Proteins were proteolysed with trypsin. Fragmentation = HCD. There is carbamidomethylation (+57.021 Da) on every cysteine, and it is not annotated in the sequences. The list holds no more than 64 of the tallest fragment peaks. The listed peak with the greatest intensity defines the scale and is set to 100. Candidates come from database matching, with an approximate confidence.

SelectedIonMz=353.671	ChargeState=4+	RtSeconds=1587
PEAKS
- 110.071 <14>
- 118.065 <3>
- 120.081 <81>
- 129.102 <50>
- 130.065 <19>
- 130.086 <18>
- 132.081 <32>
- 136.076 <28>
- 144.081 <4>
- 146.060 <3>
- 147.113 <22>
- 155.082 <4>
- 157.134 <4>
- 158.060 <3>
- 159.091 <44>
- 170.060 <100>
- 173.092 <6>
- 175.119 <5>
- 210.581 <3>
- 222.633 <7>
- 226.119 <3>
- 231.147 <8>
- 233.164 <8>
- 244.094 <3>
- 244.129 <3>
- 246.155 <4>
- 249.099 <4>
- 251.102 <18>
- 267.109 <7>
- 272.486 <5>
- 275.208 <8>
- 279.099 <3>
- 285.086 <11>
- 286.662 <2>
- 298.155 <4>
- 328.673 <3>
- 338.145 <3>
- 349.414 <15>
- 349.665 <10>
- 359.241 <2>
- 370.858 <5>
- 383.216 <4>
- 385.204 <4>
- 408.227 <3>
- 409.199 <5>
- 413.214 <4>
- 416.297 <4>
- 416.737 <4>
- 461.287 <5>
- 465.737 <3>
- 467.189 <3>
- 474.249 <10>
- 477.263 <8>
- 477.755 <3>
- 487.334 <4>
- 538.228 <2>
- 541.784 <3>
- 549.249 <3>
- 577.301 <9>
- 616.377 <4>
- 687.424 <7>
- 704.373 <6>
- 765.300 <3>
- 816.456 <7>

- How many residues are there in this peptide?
  Length: 10 residues.

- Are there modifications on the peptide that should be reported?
  The answer is no.

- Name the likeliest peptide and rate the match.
  WDYDKNEWKK
Match probability: 0.99

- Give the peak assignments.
  y(1)	147.113
y(2)	275.208
y(3)	461.287
y(3)^2+	231.147
y(5)	704.373
y(6)^2+	416.737
y(7)^2+	474.249
y(8)^3+	370.858
y(9)^3+	409.199
y(1)-H2O	129.102
y(1)-NH3	130.086
y(3)-NH3^2+	222.633
y(4)-H2O^2+	286.662
y(6)-NH3^2+	408.227
y(7)-NH3^2+	465.737
b(7)-H2O^2+	467.189
parent-NH3^4+	349.414
immonium Y	136.076
immonium W	159.091
parent-NH3^4+ isotope	349.665
Likely co-fragmented peptide: FLAEHEAEALRK, 4+, precursor 354.19. Ions: y(3) 416.297, y(4) 487.334, y(5) 616.377, y(7) 816.456